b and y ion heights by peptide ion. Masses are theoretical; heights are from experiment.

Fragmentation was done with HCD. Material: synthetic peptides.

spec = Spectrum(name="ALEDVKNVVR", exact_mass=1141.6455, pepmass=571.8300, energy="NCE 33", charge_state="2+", peak_list={175.1190: (230, "y1+"), 185.1284: (549, "b2+"), 274.1874: (90, "y2+"), 308.2005: (80, "y5++"), 314.1711: (70, "b3+"), 357.7347: (200, "y6++"), 373.2558: (100, "y3+"), 415.2481: (210, "y7++"), 429.1980: (140, "b4+"), 479.7694: (400, "y8++"), 487.2987: (599, "y4+"), 536.3115: (370, "y9++"), 615.3937: (889, "y5+"), 714.4621: (500, "y6+"), 829.4890: (689, "y7+"), 869.4727: (30, "b8+"), 958.5316: (999, "y8+"), 968.5411: (50, "b9+")})

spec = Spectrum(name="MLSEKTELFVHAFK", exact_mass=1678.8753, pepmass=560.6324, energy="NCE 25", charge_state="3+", peak_list={147.1128: (71, "y1+"), 245.1318: (178, "b2+"), 294.1812: (36, "y2+"), 365.2183: (54, "y3+"), 374.7107: (18, "y6++"), 502.2773: (71, "y4+"), 546.2979: (18, "y9++"), 601.3456: (89, "y5+"), 610.3453: (71, "y10++"), 658.3394: (18, "b11++"), 718.3826: (999, "y12++"), 748.4141: (107, "y6+"), 774.9247: (392, "y13++"), 819.3917: (18, "b7+"), 932.4758: (36, "b8+"), 990.5407: (18, "y8+"), 1079.5442: (18, "b9+"), 1091.5884: (54, "y9+")})

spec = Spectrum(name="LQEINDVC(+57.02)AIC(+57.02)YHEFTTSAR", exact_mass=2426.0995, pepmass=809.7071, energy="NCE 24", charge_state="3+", peak_list={175.1190: (20, "y1+"), 242.1499: (669, "b2+"), 333.1881: (10, "y3+"), 371.1925: (460, "b3+"), 434.2358: (20, "y4+"), 474.7303: (10, "y8++"), 484.2766: (90, "b4+"), 535.2834: (20, "y5+"), 556.2620: (10, "y9++"), 598.3195: (20, "b5+"), 636.2773: (140, "y10++"), 682.3519: (50, "y6+"), 692.8193: (60, "y11++"), 713.3464: (30, "b6+"), 728.3379: (90, "y12++"), 808.3532: (400, "y13++"), 808.8634: (290, "b13++"), 811.3945: (50, "y7+"), 812.4149: (30, "b7+"), 857.8875: (240, "y14++"), 915.4009: (190, "y15++"), 948.4534: (50, "y8+"), 972.4224: (649, "y16++"), 1028.9644: (400, "y17++"), 1043.4827: (10, "b9+"), 1093.4857: (999, "y18++"), 1111.5167: (40, "y9+"), 1271.5474: (80, "y10+"), 1384.6315: (20, "y11+"), 1455.6686: (20, "y12+"), 1615.6992: (20, "y13+"), 1616.7196: (20, "b13+")})

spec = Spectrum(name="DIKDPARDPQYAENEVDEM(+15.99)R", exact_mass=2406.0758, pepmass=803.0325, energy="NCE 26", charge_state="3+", peak_list={175.1190: (30, "y1+"), 229.1183: (60, "b2+"), 322.1544: (70, "y2+"), 357.2133: (90, "b3+"), 398.7192: (30, "b7++"), 451.1969: (120, "y3+"), 456.2327: (130, "b8++"), 472.2402: (430, "b4+"), 504.7591: (10, "b9++"), 566.2239: (130, "y4+"), 568.7884: (110, "b10++"), 569.2930: (60, "b5+"), 650.3200: (150, "b11++"), 665.2923: (190, "y5+"), 685.8386: (150, "b12++"), 748.8198: (310, "y12++"), 750.3599: (170, "b13++"), 794.3349: (140, "y6+"), 796.4312: (40, "b7+"), 807.3813: (80, "b14++"), 871.9026: (120, "b15++"), 884.3838: (20, "y14++"), 908.3778: (200, "y7+"), 911.4581: (210, "b8+"), 919.9023: (30, "y15++"), 921.4368: (60, "b16++"), 968.4287: (999, "y16++"), 978.9503: (50, "b17++"), 1025.9421: (440, "y17++"), 1037.4204: (150, "y8+"), 1043.4717: (30, "b18++"), 1089.9896: (170, "y18++"), 1108.4575: (160, "y9+"), 1136.5695: (60, "b10+"), 1271.5209: (70, "y10+"), 1299.6328: (30, "b11+"), 1370.6699: (20, "b12+"), 1496.6322: (50, "y12+"), 1499.7125: (20, "b13+")})

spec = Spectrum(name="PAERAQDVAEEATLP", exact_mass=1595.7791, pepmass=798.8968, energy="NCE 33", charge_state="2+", peak_list={116.0706: (260, "y1+"), 169.0972: (40, "b2+"), 229.1547: (170, "y2+"), 298.1397: (30, "b3+"), 384.6854: (160, "b7++"), 434.2196: (240, "b8++"), 454.2408: (40, "b4+"), 469.7382: (300, "b9++"), 525.2780: (50, "b5+"), 534.2595: (709, "b10++"), 598.7808: (999, "b11++"), 634.2993: (300, "b12++"), 653.3365: (130, "b6+"), 684.8231: (100, "b13++"), 741.3652: (20, "b14++"), 768.3635: (350, "b7+"), 867.4319: (420, "b8+"), 938.4690: (400, "b9+"), 1067.5116: (430, "b10+"), 1196.5542: (160, "b11+"), 1267.5913: (100, "b12+"), 1368.6390: (100, "b13+"), 1481.7230: (40, "b14+")})

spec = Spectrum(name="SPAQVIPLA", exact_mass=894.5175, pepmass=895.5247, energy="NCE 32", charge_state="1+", peak_list={185.0921: (60, "b2+"), 203.1390: (20, "y2+"), 256.1292: (90, "b3+"), 300.1918: (180, "y3+"), 384.1878: (649, "b4+"), 413.2758: (80, "y4+"), 483.2562: (999, "b5+"), 596.3402: (250, "b6+"), 693.3930: (20, "b7+")})

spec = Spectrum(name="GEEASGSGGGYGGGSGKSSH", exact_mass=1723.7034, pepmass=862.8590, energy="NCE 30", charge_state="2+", peak_list={156.0768: (120, "y1+"), 187.0713: (829, "b2+"), 243.1088: (370, "y2+"), 316.1139: (799, "b3+"), 330.1408: (270, "y3+"), 387.1510: (260, "b4+"), 474.1831: (140, "b5+"), 597.7603: (170, "y14++"), 602.2892: (150, "y6+"), 618.2366: (140, "b7+"), 626.2711: (290, "y15++"), 659.3107: (160, "y7+"), 669.7871: (749, "y16++"), 705.3057: (629, "y17++"), 769.8270: (500, "y18++"), 773.3536: (569, "y9+"), 993.4385: (250, "y11+"), 1050.4600: (370, "y12+"), 1107.4813: (599, "y13+"), 1194.5134: (589, "y14+"), 1251.5349: (999, "y15+"), 1338.5669: (749, "y16+"), 1409.6040: (270, "y17+")})

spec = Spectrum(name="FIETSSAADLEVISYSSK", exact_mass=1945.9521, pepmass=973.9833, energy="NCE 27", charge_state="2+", peak_list={147.1128: (40, "y1+"), 234.1448: (110, "y2+"), 261.1598: (849, "b2+"), 321.1768: (370, "y3+"), 390.2024: (470, "b3+"), 484.2402: (240, "y4+"), 491.2500: (220, "b4+"), 571.2722: (999, "y5+"), 578.2820: (70, "b5+"), 665.3141: (40, "b6+"), 684.3563: (480, "y6+"), 685.3459: (100, "y13++"), 728.8619: (10, "y14++"), 736.3512: (70, "b7+"), 779.3857: (30, "y15++"), 783.4247: (330, "y7+"), 807.3883: (50, "b8+"), 843.9070: (40, "y16++"), 912.4673: (340, "y8+"), 922.4153: (70, "b9+"), 1025.5514: (290, "y9+"), 1035.4993: (40, "b10+"), 1140.5782: (539, "y10+"), 1164.5419: (40, "b11+"), 1211.6154: (849, "y11+"), 1263.6104: (40, "b12+"), 1282.6525: (480, "y12+"), 1369.6846: (539, "y13+"), 1376.6943: (20, "b13+"), 1456.7166: (440, "y14+"), 1557.7643: (400, "y15+"), 1686.8069: (280, "y16+")})

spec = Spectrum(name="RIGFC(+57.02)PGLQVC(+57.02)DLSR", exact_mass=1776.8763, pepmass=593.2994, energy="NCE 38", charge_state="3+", peak_list={175.1190: (220, "y1+"), 262.1510: (130, "y2+"), 270.1924: (20, "b2+"), 317.6601: (160, "b5++"), 325.6500: (50, "y5++"), 327.2139: (80, "b3+"), 366.1865: (30, "b6++"), 375.2350: (490, "y3+"), 394.6972: (90, "b7++"), 451.2393: (20, "b8++"), 474.2823: (330, "b4+"), 490.2620: (240, "y4+"), 572.7926: (20, "y10++"), 634.3130: (689, "b5+"), 650.2927: (759, "y5+"), 731.3657: (40, "b6+"), 749.3610: (679, "y6+"), 788.3872: (999, "b7+"), 877.4196: (440, "y7+"), 901.4713: (220, "b8+"), 990.5037: (80, "y8+"), 1029.5299: (140, "b9+"), 1047.5251: (80, "y9+"), 1128.5983: (20, "b10+"), 1144.5779: (60, "y10+")})

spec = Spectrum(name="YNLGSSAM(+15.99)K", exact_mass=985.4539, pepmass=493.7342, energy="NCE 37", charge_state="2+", peak_list={147.1128: (140, "y1+"), 278.1135: (999, "b2+"), 294.1482: (380, "y2+"), 365.1853: (210, "y3+"), 391.1976: (20, "b3+"), 452.2173: (180, "y4+"), 539.2494: (190, "y5+"), 596.2708: (659, "y6+"), 709.3549: (350, "y7+"), 823.3978: (120, "y8+")})